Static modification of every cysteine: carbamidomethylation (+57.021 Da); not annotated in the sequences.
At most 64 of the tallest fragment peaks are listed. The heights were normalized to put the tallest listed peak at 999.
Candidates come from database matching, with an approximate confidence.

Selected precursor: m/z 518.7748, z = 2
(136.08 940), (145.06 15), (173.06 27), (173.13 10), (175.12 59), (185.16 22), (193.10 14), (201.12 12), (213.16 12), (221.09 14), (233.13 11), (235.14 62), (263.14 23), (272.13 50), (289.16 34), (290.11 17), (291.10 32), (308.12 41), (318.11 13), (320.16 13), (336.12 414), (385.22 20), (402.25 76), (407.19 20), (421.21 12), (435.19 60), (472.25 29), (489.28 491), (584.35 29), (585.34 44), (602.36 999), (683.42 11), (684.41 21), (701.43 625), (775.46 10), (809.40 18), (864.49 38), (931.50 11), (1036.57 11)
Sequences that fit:
1. DGYVLSLNR, 99%
Theoretical neutral mass: 1035.5349 Da | Precursor mass error: +0.1 ppm | Share of listed intensity explained: 97% | Neutral mass: 1035.535 Da | Residues whose order the peaks leave open: D1-G2
Marked peaks:
602.36,y5+
136.08,Imm-Y
701.43,y6+
489.28,y4+
336.12,b3+
402.25,y3+
235.14,int. YV-CO
435.19,b4+
175.12,y1+
272.13,y2-NH3+
585.34,y5-NH3+
308.12,a3+
864.49,y7+
289.16,y2+
472.25,y4-NH3+
584.35,y5-H2O+
173.06,b2+
263.14,int. YV
185.16,int. VL-CO
684.41,y6-NH3+
407.19,a4+
385.22,y3-NH3+
145.06,a2+
221.09,int. GY
193.10,int. GY-CO
318.11,b3-H2O+
320.16,int. GYV
201.12,int. LS
213.16,int. VL
683.42,y6-H2O+
173.13,int. LS-CO

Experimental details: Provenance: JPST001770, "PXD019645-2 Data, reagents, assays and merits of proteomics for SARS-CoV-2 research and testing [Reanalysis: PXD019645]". Proteolytic enzyme: trypsin. The spectra were recorded on Orbitrap Fusion Lumos.